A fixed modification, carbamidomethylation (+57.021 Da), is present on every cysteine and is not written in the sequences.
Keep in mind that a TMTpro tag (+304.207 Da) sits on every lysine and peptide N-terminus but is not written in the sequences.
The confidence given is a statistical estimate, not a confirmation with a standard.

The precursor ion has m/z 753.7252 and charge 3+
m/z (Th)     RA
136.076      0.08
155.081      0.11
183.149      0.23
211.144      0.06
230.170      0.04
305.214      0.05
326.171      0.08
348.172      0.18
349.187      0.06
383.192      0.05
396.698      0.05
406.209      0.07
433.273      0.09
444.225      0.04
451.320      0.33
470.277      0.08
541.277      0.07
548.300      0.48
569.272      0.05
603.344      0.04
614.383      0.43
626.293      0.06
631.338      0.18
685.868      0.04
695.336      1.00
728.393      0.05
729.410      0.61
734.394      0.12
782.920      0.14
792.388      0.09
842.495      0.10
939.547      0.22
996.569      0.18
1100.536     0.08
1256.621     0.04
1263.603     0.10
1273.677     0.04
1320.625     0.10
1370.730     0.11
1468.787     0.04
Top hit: QDM(ox)PPPGGYGPIDYK - almost certain
Elemental formula: C90[13C]14H157N19[15N]4O30S; Precursor mass error: -0.0 ppm; Matched intensity: 91%; Source protein: NADH dehydrogenase [ubiquinone] 1 alpha subcomplex subunit 13 (Ndufa13, Q9ERS2); Position in protein: 8-22; Order not shown by the fragments: none
Fragment assignments:
  451.320 y1
  614.383 y2
  729.410 y3
  842.495 y4
  939.547 y5
  470.277 y5++
  996.569 y6
  1273.677 y9
  1370.730 y10
  685.868 y10++
  734.394 y11++
  782.920 y12++
  433.273 b1
  548.300 b2
  695.336 b3
  792.388 b4
  1100.536 b8
  1263.603 b9
  1320.625 b10
  631.338 b3-CH4SO
  728.393 b4-CH4SO
  1256.621 b10-CH4SO
  155.081 int PG
  183.149 int PI-CO
  211.144 int PI
  326.171 int PID
  349.187 int PPPG
  383.192 int GPID
  406.209 int PPPGG
  569.272 int PPPGGY
  136.076 Y immonium
  305.214 whole tag

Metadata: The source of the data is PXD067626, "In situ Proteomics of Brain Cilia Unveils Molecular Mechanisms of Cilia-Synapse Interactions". The sample was prepared from Mus musculus. The sample: extract: streptavidin-enriched biotinylated proteins; fraction: fraction 5. Protease used: trypsin. The fragmentation method was HCD.